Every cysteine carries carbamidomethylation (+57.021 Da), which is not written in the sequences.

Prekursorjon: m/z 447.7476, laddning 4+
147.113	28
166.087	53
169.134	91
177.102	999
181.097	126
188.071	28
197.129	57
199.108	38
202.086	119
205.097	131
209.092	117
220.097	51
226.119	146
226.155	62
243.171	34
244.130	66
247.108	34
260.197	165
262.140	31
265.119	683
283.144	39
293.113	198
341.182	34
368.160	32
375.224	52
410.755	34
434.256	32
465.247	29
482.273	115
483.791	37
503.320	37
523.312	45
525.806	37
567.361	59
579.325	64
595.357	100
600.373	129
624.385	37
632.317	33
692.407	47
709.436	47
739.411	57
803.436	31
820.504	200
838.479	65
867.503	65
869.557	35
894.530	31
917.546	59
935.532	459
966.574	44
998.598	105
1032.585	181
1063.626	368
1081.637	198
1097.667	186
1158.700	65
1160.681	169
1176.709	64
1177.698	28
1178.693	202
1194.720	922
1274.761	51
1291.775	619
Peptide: GFYEPPVERIPKDKL
Estimated confidence: 99%
PTMs: none
Chemical formula: C84H130N20O23
Precursor mass error: -0.3 ppm
Matched intensity: 59%
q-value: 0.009
Precursor neutral mass: 1786.961 Da
Assignments:
260.197	y2
375.224	y3
503.320	y4
600.373	y5
869.557	y7
998.598	y8
1097.667	y9
1194.720	y10
1291.775	y11
205.097	b2
368.160	b3
243.171	y2-NH3
1176.709	y10-H2O
1177.698	y10-NH3
177.102	a2
169.134	internal PV-CO
197.129	internal PV
226.155	internal PK
244.130	internal KD
265.119	internal YE-CO
293.113	internal YE
341.182	internal PKD
482.273	internal PVER
579.325	internal PPVER
595.357	internal PVERI
692.407	internal PPVERI

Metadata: The sample comes from Caenorhabditis elegans. Sample details: strain: syp-4::ha(ie29); gfp::cosa-1(meIs8); genotype: HA-tagged SYP-4, GFP-tagged COSA-1; material: meiotic nuclei from germline; time: young adult (48 hours after L1); medium: peptone-enriched nematode growth medium with E. coli OP50; treatment: bait: anti-HA antibody (SYP-4::HA); extract: anti-HA immunoprecipitation, in-gel digestion. The digesting enzyme was chymotrypsin.